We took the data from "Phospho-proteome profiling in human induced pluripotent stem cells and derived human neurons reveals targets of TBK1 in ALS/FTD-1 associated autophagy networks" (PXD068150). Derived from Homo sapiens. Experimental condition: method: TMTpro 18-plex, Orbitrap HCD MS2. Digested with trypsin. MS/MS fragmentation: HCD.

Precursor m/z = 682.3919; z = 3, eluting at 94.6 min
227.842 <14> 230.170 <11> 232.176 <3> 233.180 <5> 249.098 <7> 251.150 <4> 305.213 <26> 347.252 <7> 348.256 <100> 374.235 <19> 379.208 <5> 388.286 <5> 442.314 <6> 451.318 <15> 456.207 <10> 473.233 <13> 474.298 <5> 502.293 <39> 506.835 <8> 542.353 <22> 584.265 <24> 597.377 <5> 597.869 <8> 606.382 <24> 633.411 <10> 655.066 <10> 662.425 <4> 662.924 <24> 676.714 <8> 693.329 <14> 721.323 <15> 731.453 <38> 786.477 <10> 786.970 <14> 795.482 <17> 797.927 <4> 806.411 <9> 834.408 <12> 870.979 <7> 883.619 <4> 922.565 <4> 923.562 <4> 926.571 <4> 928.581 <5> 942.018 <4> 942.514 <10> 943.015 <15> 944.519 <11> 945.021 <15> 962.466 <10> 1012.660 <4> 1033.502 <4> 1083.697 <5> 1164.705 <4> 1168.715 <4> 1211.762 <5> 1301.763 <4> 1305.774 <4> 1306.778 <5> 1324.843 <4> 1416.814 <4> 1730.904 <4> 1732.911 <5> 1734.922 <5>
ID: (tmtpro)-C(triox)QHLQAEK(tmtpro)K(tmtpro)
Conf.: 90%
Modifications: a TMTpro tag on the N-terminus, trioxidation on C1, a TMTpro tag on K8 and a TMTpro tag on K9
Formula: C69[13C]21H152N18[15N]6O26S
Calculated mass: 2044.1557 Da
Precursor mass error: -0.9 ppm
Cleavages seen: 8 of 8
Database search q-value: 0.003
From protein: Myosin-9 (MYH9, P35579)
Precursor neutral mass: 2044.154 Da
Explained peaks:
  251.150 internal-HL
  305.213 cleaved tag
  379.208 internal-QHL
  442.314 y2++
  451.318 y1
  456.207 b1
  506.835 y3++
  542.353 y4++
  584.265 b2
  597.377 y5-H2O++
  597.869 y5-NH3++
  606.382 y5++
  662.924 y6++
  676.714 parent-NH3+++
  693.329 a3
  721.323 b3
  731.453 y7++
  786.477 y8-H2O++
  786.970 y8-NH3++
  795.482 y8++
  797.927 b8++
  806.411 a4
  834.408 b4
  883.619 y2
  962.466 b5
  1012.660 y3
  1033.502 b6
  1083.697 y4
  1211.762 y5
  1324.843 y6